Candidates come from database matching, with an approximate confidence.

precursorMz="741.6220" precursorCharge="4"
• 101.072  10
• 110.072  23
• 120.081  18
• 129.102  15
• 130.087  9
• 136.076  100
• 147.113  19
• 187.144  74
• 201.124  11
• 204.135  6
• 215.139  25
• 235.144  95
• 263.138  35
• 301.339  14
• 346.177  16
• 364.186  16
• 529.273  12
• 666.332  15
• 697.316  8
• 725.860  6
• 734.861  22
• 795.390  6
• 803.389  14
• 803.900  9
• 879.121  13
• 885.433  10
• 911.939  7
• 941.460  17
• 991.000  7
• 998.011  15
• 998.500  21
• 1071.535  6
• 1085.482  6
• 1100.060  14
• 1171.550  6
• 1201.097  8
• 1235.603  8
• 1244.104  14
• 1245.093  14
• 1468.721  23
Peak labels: immonium H at 110.072 | immonium F at 120.081 | y1-18 at 129.102 | y1-17 at 130.087 | immonium Y at 136.076 | y1 at 147.113 | internal TL-28 at 187.144 | internal VT at 201.124 | y2 at 204.135 | internal TL at 215.139 | a2 at 235.144 | b2 at 263.138 | b3-18 at 346.177 | b3 at 364.186 | y5 at 529.273 | y6 at 666.332 | y13-18(2+) at 725.860 | y13(2+) at 734.861 | y14(2+) at 803.389 | y16(2+) at 941.460 | y17(2+) at 998.011 | y18(2+) at 1071.535 | y19(2+) at 1100.060 | y10 at 1171.550 | y22-17(2+) at 1235.603 | y22(2+) at 1244.104 | y13 at 1468.721
Call: YVTLSSNGFLLYHPSINDYIHSTHGK - confident
Molecular formula: C136H199N35O40; Calculated mass: 2962.4614 Da; Bonds covered: 14 of 25; Taxon: Mus musculus; Order not shown by the fragments: Y1-V2, S5-N7, L11-Y12, P14-I16, N17-I20, S22-H24

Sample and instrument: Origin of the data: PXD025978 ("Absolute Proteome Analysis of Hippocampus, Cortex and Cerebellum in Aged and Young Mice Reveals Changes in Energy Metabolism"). Sample organism: Mus musculus. The sample: strain: C57BL/10J; extract: SDS lysate, MED FASP LysC and trypsin digest. The proteins had been digested by trypsin. Instrument: Q Exactive HF (fragmentation by HCD).